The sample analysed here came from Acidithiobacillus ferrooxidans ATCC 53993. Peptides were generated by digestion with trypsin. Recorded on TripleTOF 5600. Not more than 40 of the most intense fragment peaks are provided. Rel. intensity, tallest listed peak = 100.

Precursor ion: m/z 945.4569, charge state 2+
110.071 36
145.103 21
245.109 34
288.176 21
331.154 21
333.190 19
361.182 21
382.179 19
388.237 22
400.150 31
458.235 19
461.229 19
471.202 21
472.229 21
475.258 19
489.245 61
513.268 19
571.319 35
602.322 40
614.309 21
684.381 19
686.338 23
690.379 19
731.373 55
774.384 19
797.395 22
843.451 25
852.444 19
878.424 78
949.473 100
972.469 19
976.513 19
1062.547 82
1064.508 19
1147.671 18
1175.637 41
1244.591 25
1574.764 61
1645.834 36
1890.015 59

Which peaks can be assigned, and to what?
110.071 H immonium | 245.109 y2 | 333.190 a2 | 361.182 b2 | 489.245 b3 | 602.322 b4 | 731.373 b5 | 878.424 b6 | 949.473 b7 | 1062.547 b8 | 1175.637 b9 | 1645.834 b13

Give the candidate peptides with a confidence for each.
[iTRAQ4plex]-SEQLEFALLHFDAPE [99%]

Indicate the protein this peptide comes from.
Phosphoglycolate phosphatase (DN052_00325, A0A2W1K3X0), residues 210 to 224.